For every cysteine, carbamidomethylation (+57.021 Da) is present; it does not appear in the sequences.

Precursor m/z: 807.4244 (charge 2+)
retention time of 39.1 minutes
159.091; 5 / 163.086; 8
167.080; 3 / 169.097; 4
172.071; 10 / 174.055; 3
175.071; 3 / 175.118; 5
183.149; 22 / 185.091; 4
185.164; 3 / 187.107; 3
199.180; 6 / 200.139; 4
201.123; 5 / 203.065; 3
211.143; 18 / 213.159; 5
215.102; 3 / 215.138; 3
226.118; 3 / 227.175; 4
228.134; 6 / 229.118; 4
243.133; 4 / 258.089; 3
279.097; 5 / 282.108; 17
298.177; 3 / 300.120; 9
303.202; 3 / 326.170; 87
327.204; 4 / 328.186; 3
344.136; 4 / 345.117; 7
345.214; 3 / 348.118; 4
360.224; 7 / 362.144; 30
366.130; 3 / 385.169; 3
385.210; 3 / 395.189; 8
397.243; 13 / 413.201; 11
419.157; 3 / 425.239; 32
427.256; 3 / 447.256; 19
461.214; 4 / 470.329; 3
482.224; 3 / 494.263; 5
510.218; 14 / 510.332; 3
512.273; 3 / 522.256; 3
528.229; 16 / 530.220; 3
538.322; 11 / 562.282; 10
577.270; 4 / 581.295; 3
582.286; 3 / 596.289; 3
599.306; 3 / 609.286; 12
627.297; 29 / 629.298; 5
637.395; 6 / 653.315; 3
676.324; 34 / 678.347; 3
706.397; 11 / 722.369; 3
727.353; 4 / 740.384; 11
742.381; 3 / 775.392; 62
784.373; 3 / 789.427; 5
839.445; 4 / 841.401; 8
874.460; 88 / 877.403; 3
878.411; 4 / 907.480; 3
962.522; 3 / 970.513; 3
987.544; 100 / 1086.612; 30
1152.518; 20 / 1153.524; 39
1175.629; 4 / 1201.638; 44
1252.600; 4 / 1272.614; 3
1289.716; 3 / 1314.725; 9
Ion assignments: 303.20 -> y(3) | 360.22 -> y(4) | 447.26 -> y(5) | 562.28 -> y(6) | 676.32 -> y(7) | 775.39 -> y(8) | 874.46 -> y(9) | 987.54 -> y(10) | 1086.61 -> y(11) | 1201.64 -> y(12) | 1314.73 -> y(13) | 706.40 -> y(14) 2+ | 203.07 -> b(2) | 300.12 -> b(3) | 413.20 -> b(4) | 528.23 -> b(5) | 627.30 -> b(6) | 740.38 -> b(7) | 839.45 -> b(8) | 970.51 -> y(10)-NH3 | 282.11 -> b(3)-H2O | 395.19 -> b(4)-H2O | 510.22 -> b(5)-H2O | 609.29 -> b(6)-H2O | 722.37 -> b(7)-H2O | 175.07 -> a(2) | 385.21 -> a(4) | 599.31 -> a(6) | 167.08 -> int(SP-H2O) | 183.15 -> int(PL-CO) | 185.09 -> int(SP) | 185.16 -> int(VI-CO) | 187.11 -> int(DV-CO) | 201.12 -> int(LD-CO) | 211.14 -> int(PL) | 213.16 -> int(VI) | 215.10 -> int(DV) | 229.12 -> int(LD) | 298.18 -> int(SPL) | 326.17 -> int(PLD) | 328.19 -> int(LDV) | 425.24 -> int(PLDV) | 427.26 -> int(DVIV) | 538.32 -> int(PLDVI)
Peptide matches:
- DSPLDVIVVNDSGGVK [0.99]
Modifications: none; Elemental formula: C69H116N18O26; Monoisotopic mass: 1612.8308 Da; Matched intensity: 72%; Cleavages seen: 12 of 15; Precursor neutral mass: 1612.834 Da

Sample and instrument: The biological material was derived from Nicotiana benthamiana. The sample: material: leaf; treatment: biotin labelling; time: 2 h; extract: streptavidin enrichment of biotinylated proteins. enzyme=trypsin. Which instrument and fragmentation? Q Exactive and HCD.